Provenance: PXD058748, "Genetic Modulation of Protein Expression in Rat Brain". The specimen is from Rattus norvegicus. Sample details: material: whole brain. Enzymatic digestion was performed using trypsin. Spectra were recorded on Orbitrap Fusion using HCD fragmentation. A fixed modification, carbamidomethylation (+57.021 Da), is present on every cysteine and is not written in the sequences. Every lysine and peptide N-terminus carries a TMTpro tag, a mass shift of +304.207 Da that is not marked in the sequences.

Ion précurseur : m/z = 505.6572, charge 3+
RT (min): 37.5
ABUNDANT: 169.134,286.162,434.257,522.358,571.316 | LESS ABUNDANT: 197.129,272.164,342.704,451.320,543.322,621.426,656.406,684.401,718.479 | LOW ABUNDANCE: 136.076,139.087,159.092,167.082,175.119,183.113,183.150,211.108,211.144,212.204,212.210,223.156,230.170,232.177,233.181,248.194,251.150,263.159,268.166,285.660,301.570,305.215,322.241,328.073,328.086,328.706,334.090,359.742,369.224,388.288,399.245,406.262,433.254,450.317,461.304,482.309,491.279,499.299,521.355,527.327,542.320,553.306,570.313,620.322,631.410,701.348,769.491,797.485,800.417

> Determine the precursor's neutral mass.
The expression (m/z − 1.00728) × 3 evaluates to 1513.950 Da.

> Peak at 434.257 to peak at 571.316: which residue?
Observed 137.059, residue mass 137.059, matched to histidine (H).

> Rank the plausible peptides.
EHLLPVAK, probability 99%

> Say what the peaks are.
ion	m/z
y1 +K	451.320
y2 +A	522.358
y3 +V	621.426
y4 +P	718.479
y4++	359.742
b1 +E	434.257
b2 +H	571.316
b2++	286.162
b3 +L	684.401
b3++	342.704
b4 +L	797.485
b4++	399.245
b2-H2O	553.306
a1	406.262
a2	543.322
a3	656.406
a4	769.491
int. PV-CO	169.134
int. LP-CO	183.150
int. PV	197.129
int. LP	211.144
int. HL-CO	223.156
int. HL	251.150
int. PVA	268.166
whole tag	305.215

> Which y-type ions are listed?
y1, y2, y3 and y4.

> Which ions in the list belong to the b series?
b1, b2, b3 and b4.